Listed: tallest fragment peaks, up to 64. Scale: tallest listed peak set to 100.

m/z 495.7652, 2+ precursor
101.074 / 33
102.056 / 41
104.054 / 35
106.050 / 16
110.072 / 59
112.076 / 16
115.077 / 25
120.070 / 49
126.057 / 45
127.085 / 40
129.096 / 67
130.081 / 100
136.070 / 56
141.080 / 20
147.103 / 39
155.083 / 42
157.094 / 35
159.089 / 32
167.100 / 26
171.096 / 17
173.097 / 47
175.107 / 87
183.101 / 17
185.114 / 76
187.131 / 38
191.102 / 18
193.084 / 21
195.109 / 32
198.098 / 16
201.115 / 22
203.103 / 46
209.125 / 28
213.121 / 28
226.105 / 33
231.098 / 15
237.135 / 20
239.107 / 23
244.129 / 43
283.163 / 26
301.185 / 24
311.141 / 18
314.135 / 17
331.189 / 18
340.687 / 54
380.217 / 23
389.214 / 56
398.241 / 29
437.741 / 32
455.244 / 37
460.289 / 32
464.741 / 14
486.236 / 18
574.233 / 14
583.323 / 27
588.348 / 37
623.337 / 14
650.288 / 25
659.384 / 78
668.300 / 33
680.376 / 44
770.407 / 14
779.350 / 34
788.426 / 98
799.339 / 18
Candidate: TTEAQATIR
ID confidence: 99%
Modifications: none | Theoretical neutral mass: 989.5142 Da | Precursor mass error: +1.7 ppm | Matched intensity: 19% | Bonds covered: 4 of 8 | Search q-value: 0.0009 | Protein match: BPI fold-containing family B member 1 (BPIFB1, Q8TDL5) | Taxon: Homo sapiens | Measured neutral mass: 989.516 Da | Termini: one end was not made by the enzyme | Order not shown by the fragments: A6-R9
What each peak is:
* 102.056 = immonium E
* 175.107 = a_2
* 203.103 = b_2
* 314.135 = b_3-H2O
* 460.289 = y_4
* 588.348 = y_5
* 659.384 = y_6
* 788.426 = y_7

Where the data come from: Source species: Homo sapiens. Experimental condition: material: saliva. Digest: trypsin. Instrument used: Q Exactive.